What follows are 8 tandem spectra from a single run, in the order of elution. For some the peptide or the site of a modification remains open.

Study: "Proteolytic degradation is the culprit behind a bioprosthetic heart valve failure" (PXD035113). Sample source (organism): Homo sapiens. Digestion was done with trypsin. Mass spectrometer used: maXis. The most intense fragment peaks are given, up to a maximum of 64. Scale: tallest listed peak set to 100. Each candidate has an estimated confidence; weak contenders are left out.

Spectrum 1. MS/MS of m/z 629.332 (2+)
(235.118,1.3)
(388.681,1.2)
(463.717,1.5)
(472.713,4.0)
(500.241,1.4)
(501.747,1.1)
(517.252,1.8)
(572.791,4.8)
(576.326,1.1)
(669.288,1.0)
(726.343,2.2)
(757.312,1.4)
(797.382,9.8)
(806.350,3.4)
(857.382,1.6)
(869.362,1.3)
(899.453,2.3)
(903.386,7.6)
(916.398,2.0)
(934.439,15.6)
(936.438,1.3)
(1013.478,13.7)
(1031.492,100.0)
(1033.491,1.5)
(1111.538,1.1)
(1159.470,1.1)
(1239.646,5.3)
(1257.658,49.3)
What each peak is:
| m/z | ion |
|---|---|
| 726.343 | y6 |
| 934.439 | y8 |
| 1031.492 | y9 |
| 572.791 | y10²⁺ |
| 1013.478 | y9-H2O |
| 1257.658 | precursor |
| 235.118 | PH internal |
Putative IDs: {"LLPHANEVSQK + a sodium ion in place of a proton (+21.982 Da) (site open)": 0.90}

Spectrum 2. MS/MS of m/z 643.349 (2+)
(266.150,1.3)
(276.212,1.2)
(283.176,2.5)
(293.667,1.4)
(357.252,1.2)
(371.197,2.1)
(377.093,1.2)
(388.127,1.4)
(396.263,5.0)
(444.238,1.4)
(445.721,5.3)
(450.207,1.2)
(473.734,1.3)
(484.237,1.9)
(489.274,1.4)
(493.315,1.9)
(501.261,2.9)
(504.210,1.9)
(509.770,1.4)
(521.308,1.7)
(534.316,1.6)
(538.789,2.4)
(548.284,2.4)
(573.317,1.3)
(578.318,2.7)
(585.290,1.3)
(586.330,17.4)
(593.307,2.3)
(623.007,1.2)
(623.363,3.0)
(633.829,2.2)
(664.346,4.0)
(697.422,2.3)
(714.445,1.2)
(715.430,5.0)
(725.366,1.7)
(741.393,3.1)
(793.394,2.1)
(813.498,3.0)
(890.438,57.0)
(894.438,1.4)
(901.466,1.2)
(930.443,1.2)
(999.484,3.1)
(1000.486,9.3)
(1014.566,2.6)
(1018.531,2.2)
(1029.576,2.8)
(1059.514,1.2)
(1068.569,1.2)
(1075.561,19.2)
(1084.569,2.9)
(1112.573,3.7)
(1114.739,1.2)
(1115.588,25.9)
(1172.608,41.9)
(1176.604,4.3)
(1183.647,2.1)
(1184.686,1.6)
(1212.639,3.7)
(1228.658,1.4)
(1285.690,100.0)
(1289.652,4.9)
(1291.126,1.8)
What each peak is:
| m/z | ion |
|---|---|
| 593.307 | y5 |
| 664.346 | y6 |
| 793.394 | y7 |
| 890.438 | y8 |
| 445.721 | y8²⁺ |
| 1018.531 | y9 |
| 509.770 | y9²⁺ |
| 1115.588 | y10 |
| 396.263 | b3 |
| 493.315 | b4 |
| 501.261 | y9-NH3²⁺ |
| 1285.690 | precursor |
Putative IDs: {"[Carbamidomethyl]-IPKPEASFSPR": 0.60, "IPK[Carbamidomethyl]PEASFSPR": 0.15}
The site of the modification is ambiguous.

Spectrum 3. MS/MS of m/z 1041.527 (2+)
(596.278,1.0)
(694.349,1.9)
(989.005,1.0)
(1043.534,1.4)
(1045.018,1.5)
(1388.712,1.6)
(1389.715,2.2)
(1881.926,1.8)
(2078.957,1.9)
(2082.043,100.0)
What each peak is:
| m/z | ion |
|---|---|
| 1388.712 | y14 |
| 1881.926 | y18 |
| 694.349 | b6 |
| 2082.043 | precursor |
| 1389.715 | y14+i |
Putative IDs: {"TVHEQVGGPSLTSDLQAQSK": 0.60}

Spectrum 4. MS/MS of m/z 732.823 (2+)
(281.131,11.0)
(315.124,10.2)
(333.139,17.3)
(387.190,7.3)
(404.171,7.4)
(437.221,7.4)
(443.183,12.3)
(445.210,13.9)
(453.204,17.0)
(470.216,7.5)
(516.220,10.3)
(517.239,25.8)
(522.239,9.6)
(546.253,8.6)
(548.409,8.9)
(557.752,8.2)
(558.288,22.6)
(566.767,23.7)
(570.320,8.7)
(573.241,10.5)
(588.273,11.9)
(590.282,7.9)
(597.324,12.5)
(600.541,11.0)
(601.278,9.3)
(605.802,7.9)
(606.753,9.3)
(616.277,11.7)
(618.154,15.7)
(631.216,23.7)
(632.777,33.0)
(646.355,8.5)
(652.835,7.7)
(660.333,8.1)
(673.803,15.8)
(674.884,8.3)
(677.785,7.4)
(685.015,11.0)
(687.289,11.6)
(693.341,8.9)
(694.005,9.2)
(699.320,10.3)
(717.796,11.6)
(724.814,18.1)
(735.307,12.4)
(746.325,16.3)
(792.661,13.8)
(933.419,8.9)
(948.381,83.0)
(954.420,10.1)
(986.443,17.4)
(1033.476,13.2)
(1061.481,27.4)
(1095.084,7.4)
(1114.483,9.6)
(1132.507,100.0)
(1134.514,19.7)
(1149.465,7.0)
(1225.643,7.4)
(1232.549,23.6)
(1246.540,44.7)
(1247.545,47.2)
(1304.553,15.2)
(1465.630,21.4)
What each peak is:
| m/z | ion |
|---|---|
| 333.139 | y3 |
| 404.171 | y4 |
| 546.253 | b5 |
| 746.325 | b7 |
| 948.381 | b9 |
| 1061.481 | b10 |
| 1132.507 | b11 |
| 566.767 | b11²⁺ |
| 1247.545 | b12 |
| 315.124 | y3-H2O |
| 522.239 | b10-H2O²⁺ |
| 1114.483 | b11-H2O |
| 557.752 | b11-H2O²⁺ |
| 1033.476 | a10 |
| 387.190 | DSLA internal |
Putative IDs: {"FFGHGAEDSLADQA": 0.70}

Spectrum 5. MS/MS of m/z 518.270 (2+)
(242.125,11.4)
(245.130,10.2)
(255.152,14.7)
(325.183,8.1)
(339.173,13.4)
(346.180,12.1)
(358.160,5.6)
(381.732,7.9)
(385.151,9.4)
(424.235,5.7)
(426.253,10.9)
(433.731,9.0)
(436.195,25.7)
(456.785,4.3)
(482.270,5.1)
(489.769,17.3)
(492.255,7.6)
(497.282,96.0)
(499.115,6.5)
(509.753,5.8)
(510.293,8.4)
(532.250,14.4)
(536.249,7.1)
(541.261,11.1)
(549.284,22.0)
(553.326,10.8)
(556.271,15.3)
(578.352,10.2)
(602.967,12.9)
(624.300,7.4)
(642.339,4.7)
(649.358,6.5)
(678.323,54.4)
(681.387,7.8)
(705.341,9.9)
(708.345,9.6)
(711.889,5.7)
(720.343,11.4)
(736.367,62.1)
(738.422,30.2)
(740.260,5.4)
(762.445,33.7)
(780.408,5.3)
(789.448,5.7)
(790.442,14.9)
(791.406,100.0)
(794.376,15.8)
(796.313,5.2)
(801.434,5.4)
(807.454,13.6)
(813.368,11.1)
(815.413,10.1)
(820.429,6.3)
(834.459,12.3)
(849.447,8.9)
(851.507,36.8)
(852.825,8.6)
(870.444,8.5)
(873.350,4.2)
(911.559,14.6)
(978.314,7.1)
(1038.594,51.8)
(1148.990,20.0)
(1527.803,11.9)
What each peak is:
| m/z | ion |
|---|---|
| 436.195 | y3 |
| 549.284 | y4 |
| 678.323 | y5 |
| 791.406 | y6 |
| 245.130 | b2 |
| 532.250 | y4-NH3 |
| 509.753 | precursor-NH3²⁺ |
Putative IDs: {"MILEIC[Carbamidomethyl]TR": 0.98}
Elemental formula: C43H78N12O13S2
Monoisotopic mass: 1034.5253 Da
Intensity explained: 23%
Bond coverage: 4 of 7
Cleavage: one end was not made by the enzyme

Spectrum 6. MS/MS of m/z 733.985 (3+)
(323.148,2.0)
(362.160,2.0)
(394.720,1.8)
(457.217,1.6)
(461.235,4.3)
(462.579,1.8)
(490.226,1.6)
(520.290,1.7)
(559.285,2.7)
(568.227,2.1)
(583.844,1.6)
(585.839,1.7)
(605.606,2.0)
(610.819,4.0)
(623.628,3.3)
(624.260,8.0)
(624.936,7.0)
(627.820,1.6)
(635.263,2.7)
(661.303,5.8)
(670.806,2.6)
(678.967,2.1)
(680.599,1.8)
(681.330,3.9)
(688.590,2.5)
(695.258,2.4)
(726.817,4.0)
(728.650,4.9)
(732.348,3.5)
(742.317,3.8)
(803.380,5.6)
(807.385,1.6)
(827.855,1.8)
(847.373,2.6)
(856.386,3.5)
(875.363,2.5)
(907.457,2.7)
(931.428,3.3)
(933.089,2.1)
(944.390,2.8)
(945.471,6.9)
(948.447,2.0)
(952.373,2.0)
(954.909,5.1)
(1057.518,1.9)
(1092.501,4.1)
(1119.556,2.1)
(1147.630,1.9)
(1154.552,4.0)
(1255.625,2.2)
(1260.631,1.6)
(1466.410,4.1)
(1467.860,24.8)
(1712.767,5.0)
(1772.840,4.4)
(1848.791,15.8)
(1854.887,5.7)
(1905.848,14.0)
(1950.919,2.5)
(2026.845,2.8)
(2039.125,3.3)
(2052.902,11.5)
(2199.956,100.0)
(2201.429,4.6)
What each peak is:
| m/z | ion |
|---|---|
| 661.303 | y5 |
| 732.348 | y6 |
| 803.380 | y7 |
| 931.428 | y8 |
| 827.855 | y15²⁺ |
| 1848.791 | y17 |
| 2052.902 | y19 |
| 635.263 | b12²⁺ |
| 457.217 | y8-H2O²⁺ |
| 847.373 | y16-H2O²⁺ |
| 944.390 | y18-H2O²⁺ |
| 952.373 | b9-H2O |
| 2199.956 | precursor |
Putative IDs: {"FFGHGAEDSLADQAANEWGR with a sodium ion in place of a proton (+21.982 Da) (unlocalised)": 0.40}

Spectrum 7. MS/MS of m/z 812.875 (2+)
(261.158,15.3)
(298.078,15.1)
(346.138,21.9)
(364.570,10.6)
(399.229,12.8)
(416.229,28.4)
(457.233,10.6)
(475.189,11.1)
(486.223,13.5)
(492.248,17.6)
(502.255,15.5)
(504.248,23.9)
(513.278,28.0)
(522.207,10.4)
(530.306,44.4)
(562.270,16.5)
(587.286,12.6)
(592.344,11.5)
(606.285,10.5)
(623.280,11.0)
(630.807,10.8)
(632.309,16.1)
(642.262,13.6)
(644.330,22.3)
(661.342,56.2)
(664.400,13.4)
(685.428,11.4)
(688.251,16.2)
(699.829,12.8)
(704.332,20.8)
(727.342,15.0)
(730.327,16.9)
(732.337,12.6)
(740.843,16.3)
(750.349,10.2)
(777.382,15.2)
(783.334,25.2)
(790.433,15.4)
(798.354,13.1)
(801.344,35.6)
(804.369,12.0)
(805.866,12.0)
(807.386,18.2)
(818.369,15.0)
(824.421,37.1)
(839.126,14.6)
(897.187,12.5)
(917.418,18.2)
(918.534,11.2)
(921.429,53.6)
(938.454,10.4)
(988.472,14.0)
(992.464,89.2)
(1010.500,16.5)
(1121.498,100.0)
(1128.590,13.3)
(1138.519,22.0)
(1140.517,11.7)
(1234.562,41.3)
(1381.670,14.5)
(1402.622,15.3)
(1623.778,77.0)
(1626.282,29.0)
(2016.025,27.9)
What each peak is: none made
Putative IDs: none found

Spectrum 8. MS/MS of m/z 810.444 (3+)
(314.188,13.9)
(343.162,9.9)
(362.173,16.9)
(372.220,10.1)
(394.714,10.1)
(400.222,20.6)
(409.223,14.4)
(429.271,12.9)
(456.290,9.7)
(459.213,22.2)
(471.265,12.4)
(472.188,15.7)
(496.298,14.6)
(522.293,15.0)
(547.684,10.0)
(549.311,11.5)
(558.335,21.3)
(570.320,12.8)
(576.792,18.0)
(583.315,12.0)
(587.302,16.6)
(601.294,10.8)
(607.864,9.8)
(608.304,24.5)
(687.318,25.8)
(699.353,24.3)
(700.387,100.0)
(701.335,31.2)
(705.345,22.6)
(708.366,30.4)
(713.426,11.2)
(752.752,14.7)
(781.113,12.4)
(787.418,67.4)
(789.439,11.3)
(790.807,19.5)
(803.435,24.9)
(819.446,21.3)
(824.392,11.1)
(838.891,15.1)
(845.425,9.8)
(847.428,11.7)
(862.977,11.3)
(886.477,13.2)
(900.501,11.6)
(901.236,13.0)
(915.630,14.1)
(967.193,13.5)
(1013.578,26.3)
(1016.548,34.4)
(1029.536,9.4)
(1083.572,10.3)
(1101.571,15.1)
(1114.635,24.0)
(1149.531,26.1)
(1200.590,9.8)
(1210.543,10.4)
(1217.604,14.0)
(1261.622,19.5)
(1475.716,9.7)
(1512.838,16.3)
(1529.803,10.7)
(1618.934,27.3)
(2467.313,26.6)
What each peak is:
| m/z | ion |
|---|---|
| 496.298 | y4 |
| 700.387 | y6 |
| 787.418 | y7 |
| 900.501 | y8 |
| 1013.578 | y9 |
| 1114.635 | y10 |
| 1512.838 | y14 |
| 886.477 | y17²⁺ |
| 752.752 | y22³⁺ |
| 400.222 | b4 |
| 570.320 | b6 |
| 1029.536 | b11 |
| 608.304 | b13²⁺ |
| 708.366 | b15²⁺ |
| 549.311 | y10-NH3²⁺ |
| 699.353 | b15-H2O²⁺ |
| 372.220 | a4 |
Putative IDs: {"N[Deamidated]GKVGLSGMAIADVTLLSGFHALR at M+1": 0.90}
Elemental formula: C107H178N30O32S
Monoisotopic mass: 2427.2944 Da
Intensity explained: 37%
Bond coverage: 13 of 23